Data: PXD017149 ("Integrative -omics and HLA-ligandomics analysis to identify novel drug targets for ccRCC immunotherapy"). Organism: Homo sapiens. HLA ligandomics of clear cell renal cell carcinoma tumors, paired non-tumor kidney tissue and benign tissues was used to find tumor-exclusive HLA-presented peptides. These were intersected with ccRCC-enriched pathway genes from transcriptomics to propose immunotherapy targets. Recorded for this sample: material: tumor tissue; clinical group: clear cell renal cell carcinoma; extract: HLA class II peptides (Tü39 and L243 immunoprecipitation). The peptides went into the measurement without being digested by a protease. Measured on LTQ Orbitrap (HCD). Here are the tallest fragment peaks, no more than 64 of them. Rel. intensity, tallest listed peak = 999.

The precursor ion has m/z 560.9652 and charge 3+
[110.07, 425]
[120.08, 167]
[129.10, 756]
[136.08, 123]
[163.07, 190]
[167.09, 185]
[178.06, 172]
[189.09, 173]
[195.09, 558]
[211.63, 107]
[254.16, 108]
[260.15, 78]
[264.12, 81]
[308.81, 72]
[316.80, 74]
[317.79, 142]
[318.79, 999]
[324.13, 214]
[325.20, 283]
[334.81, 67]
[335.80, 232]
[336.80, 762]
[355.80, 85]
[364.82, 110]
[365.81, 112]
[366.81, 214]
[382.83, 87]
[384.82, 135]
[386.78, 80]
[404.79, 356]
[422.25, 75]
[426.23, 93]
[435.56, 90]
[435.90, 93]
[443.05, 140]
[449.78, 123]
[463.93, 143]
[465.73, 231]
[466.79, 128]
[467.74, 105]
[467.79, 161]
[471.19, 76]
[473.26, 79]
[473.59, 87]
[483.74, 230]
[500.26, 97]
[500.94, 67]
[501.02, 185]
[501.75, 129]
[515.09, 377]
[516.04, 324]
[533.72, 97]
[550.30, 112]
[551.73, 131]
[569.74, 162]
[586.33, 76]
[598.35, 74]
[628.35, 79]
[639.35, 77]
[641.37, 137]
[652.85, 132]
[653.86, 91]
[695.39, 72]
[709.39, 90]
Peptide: GHEFIVKREHALTSG
Match confidence: fairly confident, 90%
PTMs: none
Molecular formula: C74H117N23O22
Monoisotopic mass: 1679.8744 Da
Mass error: -0.3 ppm
Matched intensity: 18%
Bond coverage: 6 of 14
From protein: Elongin-C (ELOC, Q15369)
Residues the ladder does not order: G1-H2, I5-A11, S14-G15
Assignments:
163.07: y2 +SG
264.12: y3 +T
195.09: b2 +GH
324.13: b3 +E
471.19: b4 +F
652.85: b11²⁺
709.39: b12²⁺ +L
167.09: a2
110.07: imm(H)
120.08: imm(F)